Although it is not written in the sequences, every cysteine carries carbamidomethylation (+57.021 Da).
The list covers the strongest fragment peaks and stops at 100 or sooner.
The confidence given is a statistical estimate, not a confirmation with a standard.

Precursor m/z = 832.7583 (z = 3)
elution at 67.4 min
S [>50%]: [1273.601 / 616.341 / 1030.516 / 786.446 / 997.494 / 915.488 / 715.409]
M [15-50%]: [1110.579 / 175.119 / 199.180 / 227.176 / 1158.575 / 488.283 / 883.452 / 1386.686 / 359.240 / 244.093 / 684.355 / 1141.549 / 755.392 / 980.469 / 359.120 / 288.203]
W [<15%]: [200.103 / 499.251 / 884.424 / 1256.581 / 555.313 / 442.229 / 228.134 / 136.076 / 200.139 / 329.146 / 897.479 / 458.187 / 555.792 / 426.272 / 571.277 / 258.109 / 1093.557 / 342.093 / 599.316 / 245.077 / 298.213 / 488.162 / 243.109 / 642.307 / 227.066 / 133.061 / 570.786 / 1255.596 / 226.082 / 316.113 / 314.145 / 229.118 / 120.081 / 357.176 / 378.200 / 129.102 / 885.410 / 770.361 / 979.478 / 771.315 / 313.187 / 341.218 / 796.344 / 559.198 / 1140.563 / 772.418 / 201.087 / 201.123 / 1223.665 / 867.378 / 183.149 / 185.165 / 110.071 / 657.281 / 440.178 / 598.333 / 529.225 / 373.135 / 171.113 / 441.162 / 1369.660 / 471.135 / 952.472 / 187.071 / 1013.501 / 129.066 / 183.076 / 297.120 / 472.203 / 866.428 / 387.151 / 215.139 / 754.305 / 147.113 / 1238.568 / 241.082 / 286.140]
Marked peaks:
1273.601: y(11)
616.341: y(5)
1030.516: y(9)
786.446: y(7)
997.494: b(9)
915.488: y(8)
715.409: y(6)
1110.579: b(10)
175.119: y(1)
199.180: a(2)
227.176: b(2)
1158.575: y(10)
488.283: y(4)
883.452: b(8)
1386.686: y(12)
359.240: y(3)
244.093: int(DQ)
684.355: b(6)
1141.549: y(10)-17
755.392: b(7)
980.469: b(9)-17
359.120: int(DQD)
288.203: y(2)
200.103: int(AQ)
1256.581: y(11)-17
555.313: b(5)
442.229: int(LAQE)
228.134: int(NL)
200.139: int(NL-28)
329.146: int(AQE)
897.479: y(8)-18
458.187: int(AQEE)
426.272: b(4)
571.277: y(10)-17^2+
258.109: int(QE)
1093.557: b(10)-17
599.316: y(5)-17
245.077: int(DE)
298.213: b(3)
488.162: int(DQDE)
243.109: int(QN)
227.066: int(DE-18)
570.786: y(10)-18^2+
1255.596: y(11)-18
316.113: int(DEA)
314.145: int(AQN)
229.118: int(ID)
357.176: int(IDQ)
979.478: b(9)-18
313.187: int(LAQ)
341.218: int(NLI)
1140.563: y(10)-18
201.087: int(EA)
201.123: int(ID-28)
1223.665: b(11)
598.333: y(5)-18
373.135: int(QDE)
171.113: int(AV)
1369.660: y(12)-17
183.076: int(EA-18)
472.203: int(IDQD)
866.428: b(8)-17
387.151: int(QEE)
Shortlist:
  ILAQEEAQNLIDQDEAVQEAIR: 99%
PTMs: none | Chemical formula: C105H174N30O40 | Theoretical neutral mass: 2495.2504 Da | Mass error: +1.1 ppm | Share of listed intensity explained: 85% | From protein: ATP-dependent protease ATPase subunit HslU (hslU, A0A857DI80) | Location: 240-261

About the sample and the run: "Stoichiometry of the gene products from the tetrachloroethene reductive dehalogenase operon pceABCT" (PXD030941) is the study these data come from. Sampled organism(s): Dehalobacter restrictus. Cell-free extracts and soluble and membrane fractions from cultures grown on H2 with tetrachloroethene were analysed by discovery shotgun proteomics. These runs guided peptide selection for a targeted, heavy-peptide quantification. Proteolysis was carried out with trypsin. Fragment spectra were generated by HCD and measured on Orbitrap Exploris 480.